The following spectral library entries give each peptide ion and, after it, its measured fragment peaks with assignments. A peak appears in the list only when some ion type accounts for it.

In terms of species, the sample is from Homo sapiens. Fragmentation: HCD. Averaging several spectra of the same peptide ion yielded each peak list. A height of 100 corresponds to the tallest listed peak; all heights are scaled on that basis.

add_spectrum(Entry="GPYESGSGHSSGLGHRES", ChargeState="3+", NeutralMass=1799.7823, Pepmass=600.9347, peakList=[(127.087, 93, "a2"), (136.076, 72, "Imm-Y"), (145.061, 9, "int SG"), (147.076, 10, "int SS-CO"), (155.081, 100, "b2"), (175.071, 9, "int SS"), (195.087, 12, "int GH"), (290.151, 13, "a3"), (318.144, 24, "b3"), (391.194, 10, "y3"), (528.250, 7, "y4"), (533.752, 11, "y10^2"), (562.266, 11, "y11^2"), (585.273, 33, "y5"), (605.784, 9, "y12^2"), (625.284, 18, "y13-H2O^2"), (634.292, 39, "y13^2"), (668.803, 21, "y14-H2O^2"), (677.808, 88, "y14^2"), (733.323, 42, "y15-H2O^2"), (742.331, 50, "y15^2"), (755.376, 23, "y7"), (814.857, 10, "y16-H2O^2"), (823.860, 60, "y16^2"), (842.409, 34, "y8"), (929.443, 54, "y9"), (1066.497, 6, "y10")])
P(correct): 99%

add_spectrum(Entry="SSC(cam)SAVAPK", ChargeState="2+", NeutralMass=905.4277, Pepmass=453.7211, peakList=[(129.102, 14, "y1-H2O"), (130.086, 11, "y1-NH3"), (133.043, 45, "Imm-C(cam)"), (147.077, 46, "a2"), (147.113, 18, "y1"), (157.061, 9, "b2-H2O"), (175.072, 27, "b2"), (220.075, 7, "int SC(cam)-CO"), (226.155, 16, "y2-H2O"), (244.166, 100, "y2"), (248.070, 12, "int SC(cam)"), (258.145, 13, "int SAV"), (301.097, 8, "int C(cam)SA-H2O"), (315.203, 46, "y3"), (317.092, 13, "b3-H2O"), (319.107, 17, "int C(cam)SA"), (366.690, 7, "y7^2"), (414.272, 12, "y4"), (418.176, 10, "int C(cam)SAV"), (485.309, 18, "y5"), (572.341, 50, "y6"), (732.372, 26, "y7")])
P(correct): 99%

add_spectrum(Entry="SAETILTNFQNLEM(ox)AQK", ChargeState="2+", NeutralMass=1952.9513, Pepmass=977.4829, peakList=[(131.081, 19, "a2"), (159.076, 31, "b2"), (215.138, 12, "int TI"), (288.118, 22, "b3"), (346.208, 15, "y3"), (371.155, 100, "b4-H2O"), (389.166, 53, "b4"), (429.245, 12, "y4-CH4SO"), (484.242, 72, "b5-H2O"), (493.243, 24, "y4"), (849.405, 26, "y7"), (850.398, 11, "y7 isotope"), (1275.631, 31, "y11-CH4SO"), (1276.619, 17, "y11-CH4SO isotope"), (1339.634, 50, "y11"), (1388.706, 14, "y12-CH4SO"), (1452.715, 49, "y12")])
P(correct): 99%

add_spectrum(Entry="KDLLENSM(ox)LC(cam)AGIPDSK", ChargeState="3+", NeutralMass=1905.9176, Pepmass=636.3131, peakList=[(129.102, 33, "y1-H2O"), (133.043, 22, "Imm-C(cam)"), (147.112, 11, "y1"), (213.087, 6, "int PD"), (234.145, 51, "y2"), (289.094, 5, "int C(cam)AG"), (357.213, 5, "b3"), (391.706, 11, "b7-H2O^2"), (446.224, 100, "y4"), (599.337, 6, "b5"), (616.330, 16, "y6"), (687.362, 24, "y7"), (800.417, 7, "b7"), (847.392, 14, "y8"), (947.442, 9, "b8")])
P(correct): 99%